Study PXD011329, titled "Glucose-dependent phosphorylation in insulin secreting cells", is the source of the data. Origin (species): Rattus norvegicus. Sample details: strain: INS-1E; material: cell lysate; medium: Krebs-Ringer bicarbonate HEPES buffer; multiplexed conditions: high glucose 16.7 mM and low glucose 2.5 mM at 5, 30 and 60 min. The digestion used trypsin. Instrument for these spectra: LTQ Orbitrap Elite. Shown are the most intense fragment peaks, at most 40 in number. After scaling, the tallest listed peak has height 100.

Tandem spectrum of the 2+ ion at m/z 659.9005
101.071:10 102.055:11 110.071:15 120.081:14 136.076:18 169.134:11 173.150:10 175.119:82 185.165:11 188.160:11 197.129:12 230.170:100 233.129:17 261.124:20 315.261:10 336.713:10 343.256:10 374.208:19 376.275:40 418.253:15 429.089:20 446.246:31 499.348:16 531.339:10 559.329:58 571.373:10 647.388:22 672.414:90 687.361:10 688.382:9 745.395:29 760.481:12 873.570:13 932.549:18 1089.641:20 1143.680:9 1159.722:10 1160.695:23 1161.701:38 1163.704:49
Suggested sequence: (tmt)-SELIPYLVR
ID confidence: probable
Alternatives: none
Modified residues: a TMT 6/10/11-plex tag on the N-terminus; Monoisotopic mass: 1317.7859 Da; Matched intensity: 48%; Bonds covered: 4 of 8; Source protein: Translation initiation factor eIF2B subunit gamma (Eif2b3, P70541); Protein's organism: Rattus norvegicus; Residues whose order the peaks leave open: S1-E2, P5-V8
Peak assignments:
102.055 → immonium E
136.076 → immonium Y
175.119 → y1
230.170 → cleaved tag
374.208 → int. IPY
418.253 → a2
446.246 → b2
531.339 → a3
559.329 → b3
647.388 → y5
672.414 → b4